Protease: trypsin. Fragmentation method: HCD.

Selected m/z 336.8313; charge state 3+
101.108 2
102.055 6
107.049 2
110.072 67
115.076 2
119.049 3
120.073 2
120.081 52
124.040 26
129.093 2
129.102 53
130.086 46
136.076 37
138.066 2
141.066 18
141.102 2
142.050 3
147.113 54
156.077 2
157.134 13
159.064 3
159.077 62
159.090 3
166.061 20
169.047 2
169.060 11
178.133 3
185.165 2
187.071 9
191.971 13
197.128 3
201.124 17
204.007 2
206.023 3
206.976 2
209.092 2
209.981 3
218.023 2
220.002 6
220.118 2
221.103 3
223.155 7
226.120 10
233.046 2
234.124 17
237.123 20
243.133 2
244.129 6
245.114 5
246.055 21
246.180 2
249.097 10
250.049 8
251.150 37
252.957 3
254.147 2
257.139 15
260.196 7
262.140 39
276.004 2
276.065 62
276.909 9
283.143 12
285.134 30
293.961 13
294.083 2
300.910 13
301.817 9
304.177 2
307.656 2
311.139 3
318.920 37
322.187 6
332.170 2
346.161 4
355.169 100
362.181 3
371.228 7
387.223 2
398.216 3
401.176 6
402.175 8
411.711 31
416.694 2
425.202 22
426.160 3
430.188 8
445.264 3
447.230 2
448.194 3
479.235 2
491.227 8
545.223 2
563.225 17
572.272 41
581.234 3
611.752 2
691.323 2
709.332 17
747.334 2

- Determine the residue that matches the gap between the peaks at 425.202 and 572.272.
  The gap amounts to 147.070; the matching residue is phenylalanine (F) at residue mass 147.068.

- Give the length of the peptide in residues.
  Its length is 8 residues.

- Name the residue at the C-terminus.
  K = lysine.

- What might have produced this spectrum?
  DAIHFYN[Deamidated]K - 0.99

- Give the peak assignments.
  101.108 -> immonium K; 110.072 -> immonium H; 120.081 -> immonium F; 129.102 -> y1-H2O; 130.086 -> y1-NH3; 136.076 -> immonium Y; 147.113 -> y1; 159.077 -> a2; 169.060 -> b2-H2O; 187.071 -> b2; 223.155 -> int IH-CO; 244.129 -> y2-H2O; 245.114 -> y2-NH3; 251.150 -> int IH; 257.139 -> int HF-CO; 262.140 -> y2; 283.143 -> int FY-CO; 285.134 -> int HF; 311.139 -> int FY; 322.187 -> int AIH; 355.169 -> y5²⁺; 398.216 -> int IHF; 411.711 -> y6²⁺; 425.202 -> y3; 447.230 -> y7²⁺; 448.194 -> int HFY; 563.225 -> int HFYN[Deamidated]; 572.272 -> y4; 709.332 -> y5

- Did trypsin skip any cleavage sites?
  No missed sites.